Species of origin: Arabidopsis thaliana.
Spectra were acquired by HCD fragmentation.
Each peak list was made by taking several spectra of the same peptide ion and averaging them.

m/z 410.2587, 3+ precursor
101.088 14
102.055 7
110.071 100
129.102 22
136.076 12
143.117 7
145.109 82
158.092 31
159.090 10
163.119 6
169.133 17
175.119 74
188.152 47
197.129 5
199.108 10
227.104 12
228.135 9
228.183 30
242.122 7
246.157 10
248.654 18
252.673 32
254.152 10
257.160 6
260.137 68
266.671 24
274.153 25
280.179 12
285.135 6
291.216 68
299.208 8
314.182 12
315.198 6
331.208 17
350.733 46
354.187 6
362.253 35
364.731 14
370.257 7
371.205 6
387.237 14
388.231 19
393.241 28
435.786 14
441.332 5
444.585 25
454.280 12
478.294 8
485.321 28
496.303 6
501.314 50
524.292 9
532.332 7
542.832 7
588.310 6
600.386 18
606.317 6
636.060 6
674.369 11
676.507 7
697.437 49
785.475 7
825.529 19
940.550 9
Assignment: (itraq4)-DK(itraq4)PVGLGVR
Reliability: 0.99
Formula: C49[13C]6H97N15[15N]2O14; Calculated mass: 1227.7543 Da; Matched intensity: 42%; Bonds covered: 8 of 8; Protein: Peroxiredoxin-2E, chloroplastic (PRXIIE, Q949U7); Location: 190-198; Residues the ladder does not order: none
Explained peaks: {"145.109": "cleaved tag", "158.092": "y1-17", "175.119": "y1", "228.135": "int(GLG)", "254.152": "int(PVG)", "257.160": "y2-17", "260.137": "b1", "266.671": "b2(2+)", "314.182": "y3-17", "315.198": "b3(2+)", "331.208": "y3", "364.731": "b4(2+)", "393.241": "b5(2+)", "478.294": "b7(2+)", "485.321": "y8(2+)", "501.314": "y5", "532.332": "b2", "600.386": "y6", "697.437": "y7", "785.475": "b5"}